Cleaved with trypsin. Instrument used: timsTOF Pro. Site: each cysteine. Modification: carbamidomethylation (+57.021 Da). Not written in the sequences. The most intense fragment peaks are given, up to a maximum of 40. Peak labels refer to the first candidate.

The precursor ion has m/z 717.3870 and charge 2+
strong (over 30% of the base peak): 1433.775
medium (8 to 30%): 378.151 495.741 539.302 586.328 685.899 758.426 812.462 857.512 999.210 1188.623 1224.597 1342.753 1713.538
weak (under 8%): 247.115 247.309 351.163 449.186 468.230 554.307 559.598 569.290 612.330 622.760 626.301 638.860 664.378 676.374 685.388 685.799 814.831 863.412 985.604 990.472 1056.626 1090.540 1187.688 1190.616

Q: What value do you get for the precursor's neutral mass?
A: Taking the proton mass 1.00728 off the m/z and then multiplying by 2 gives 1432.759 Da.

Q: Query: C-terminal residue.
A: Lysine (K).

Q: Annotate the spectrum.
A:
247.12,b2
378.15,b3
449.19,b4
495.74,b9++
758.43,y7
857.51,y8
985.60,y9
990.47,b9
1056.63,y10
1187.69,y11
1188.62,b11

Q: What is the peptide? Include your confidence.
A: M[+15.9949]VMAKVGQEVVVK
Reliability: high

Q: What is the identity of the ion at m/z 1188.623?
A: m/z: 1188.623 | Ion: b11 | Description: the first 11 residues (MVMAKVGQEVV), charge 1+

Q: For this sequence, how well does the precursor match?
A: By calculation the m/z is 717.3964, which means an error of -13.1 ppm.

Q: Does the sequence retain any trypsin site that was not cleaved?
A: 1, namely after K5.

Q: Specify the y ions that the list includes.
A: y7, y8, y9, y10 and y11.